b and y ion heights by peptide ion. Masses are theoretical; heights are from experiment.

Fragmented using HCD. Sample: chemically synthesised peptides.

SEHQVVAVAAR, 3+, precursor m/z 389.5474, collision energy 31
(175.119,31) (y(1))
(208.634,3) (y(4)(2+))
(241.603,2) (b(4)(2+))
(246.156,12) (y(2))
(291.138,3) (b(5)(2+))
(317.193,63) (y(3))
(354.141,15) (b(3))
(416.262,47) (y(4))
(482.199,50) (b(4))
(487.299,100) (y(5))
(581.268,50) (b(5))
(586.367,8) (y(6))
(680.336,12) (b(6))
(751.373,9) (b(7))

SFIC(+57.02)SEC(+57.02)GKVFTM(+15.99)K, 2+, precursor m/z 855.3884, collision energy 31
(147.113,12) (y(1))
(235.108,100) (b(2))
(294.148,20) (y(2))
(348.192,34) (b(3))
(395.196,27) (y(3))
(508.222,10) (b(4))
(542.264,22) (y(4))
(558.265,2) (y(9)(2+))
(601.781,7) (y(10)(2+))
(641.333,13) (y(5))
(681.796,32) (y(11)(2+))
(738.338,30) (y(12)(2+))
(769.428,3) (y(6))
(811.872,5) (y(13)(2+))
(826.449,15) (y(7))
(884.328,3) (b(7))
(986.480,19) (y(8))
(1069.444,7) (b(9))
(1115.522,11) (y(9))
(1168.513,19) (b(10))
(1202.554,27) (y(10))
(1315.581,10) (b(11))
(1362.585,32) (y(11))
(1416.629,4) (b(12))
(1475.669,6) (y(12))

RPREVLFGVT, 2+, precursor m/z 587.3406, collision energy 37
(120.066,27) (y(1))
(219.134,8) (y(2))
(254.161,7) (b(2))
(319.690,10) (b(5)(2+))
(376.232,17) (b(6)(2+))
(410.262,6) (b(3))
(423.224,1) (y(4))
(449.767,22) (b(7)(2+))
(478.277,100) (b(8)(2+))
(527.811,32) (b(9)(2+))
(539.305,2) (b(4))
(638.373,2) (b(5))
(751.457,7) (b(6))
(898.526,5) (b(7))
(920.520,6) (y(8))
(955.547,28) (b(8))
(1017.573,18) (y(9))
(1054.616,3) (b(9))

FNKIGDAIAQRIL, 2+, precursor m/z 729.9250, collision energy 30
(132.102,1) (y(1))
(262.119,16) (b(2))
(390.214,18) (b(3))
(401.287,7) (y(3))
(503.298,37) (b(4))
(529.346,7) (y(4))
(560.319,4) (b(5))
(599.369,36) (y(11)(2+))
(600.383,20) (y(5))
(607.836,7) (b(11)(2+))
(656.391,9) (y(12)(2+))
(664.378,6) (b(12)(2+))
(675.346,6) (b(6))
(713.467,11) (y(6))
(746.383,4) (b(7))
(784.504,35) (y(7))
(859.467,3) (b(8))
(899.531,13) (y(8))
(956.552,100) (y(9))
(1069.636,53) (y(10))
(1197.731,8) (y(11))
(1214.664,9) (b(11))

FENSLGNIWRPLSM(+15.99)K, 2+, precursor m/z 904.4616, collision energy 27
(147.113,6) (y(1))
(277.118,23) (b(2))
(294.148,6) (y(2))
(381.180,13) (y(3))
(391.161,10) (b(3))
(478.193,13) (b(4))
(591.317,39) (y(5))
(665.869,6) (y(11)(2+))
(709.385,16) (y(12)(2+))
(714.375,6) (b(12)(2+))
(747.418,23) (y(6))
(757.891,6) (b(13)(2+))
(766.406,48) (y(13)(2+))
(830.927,10) (y(14)(2+))
(875.426,16) (b(8))
(933.497,48) (y(7))
(1046.582,10) (y(8))
(1061.505,6) (b(9))
(1160.625,16) (y(9))
(1217.606,100) (b(10))
(1330.730,10) (y(11))
(1427.743,6) (b(12))
(1514.775,10) (b(13))
(1531.805,6) (y(13))
(1661.810,6) (b(14))

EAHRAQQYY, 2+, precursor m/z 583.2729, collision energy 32
(182.081,89) (y(1))
(345.145,61) (y(2))
(347.175,43) (b(6)(2+))
(411.204,100) (b(7)(2+))
(483.233,25) (y(7)(2+))
(492.736,29) (b(8)(2+))
(693.343,52) (b(6))
(821.401,76) (b(7))
(965.459,30) (y(7))

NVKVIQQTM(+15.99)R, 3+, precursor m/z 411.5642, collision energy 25
(175.119,9) (y(1))
(212.105,7) (y(3)(2+))
(214.119,23) (b(2))
(276.134,3) (y(4)(2+))
(277.687,2) (b(5)(2+))
(322.154,22) (y(2))
(340.163,5) (y(5)(2+))
(341.716,8) (b(6)(2+))
(342.214,7) (b(3))
(396.705,3) (y(6)(2+))
(405.745,2) (b(7)(2+))
(423.202,75) (y(3))
(441.282,34) (b(4))
(446.239,2) (y(7)(2+))
(510.287,89) (y(8)(2+))
(551.261,100) (y(4))
(554.366,34) (b(5))
(559.821,20) (y(9)(2+))
(679.319,21) (y(5))
(682.425,10) (b(6))
(792.403,14) (y(6))
(891.472,7) (y(7))

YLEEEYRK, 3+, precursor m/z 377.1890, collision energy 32
(147.113,100) (y(1))
(233.642,7) (y(3)(2+))
(277.155,7) (b(2))
(303.214,13) (y(2))
(427.206,7) (y(6)(2+))
(466.277,36) (y(3))
(483.748,9) (y(7)(2+))
(595.320,31) (y(4))
(724.362,56) (y(5))
(853.405,36) (y(6))

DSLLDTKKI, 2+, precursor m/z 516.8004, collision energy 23
(132.102,43) (y(1))
(203.066,29) (b(2))
(260.197,29) (y(2))
(316.150,57) (b(3))
(415.771,71) (y(7)(2+))
(429.234,29) (b(4))
(459.287,57) (y(8)(2+))
(489.340,29) (y(4))
(604.366,100) (y(5))
(717.451,100) (y(6))
(830.535,29) (y(7))
(901.499,29) (b(8))

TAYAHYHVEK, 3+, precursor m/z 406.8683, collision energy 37
(147.113,100) (y(1))
(173.092,67) (b(2))
(256.645,4) (y(4)(2+))
(276.155,51) (y(2))
(336.155,5) (b(3))
(338.177,5) (y(5)(2+))
(354.161,25) (b(6)(2+))
(375.224,50) (y(3))
(406.706,50) (y(6)(2+))
(442.225,17) (y(7)(2+))
(512.283,65) (y(4))
(523.756,4) (y(8)(2+))
(675.346,55) (y(5))
(707.315,2) (b(6))
(812.405,18) (y(6))
(883.442,14) (y(7))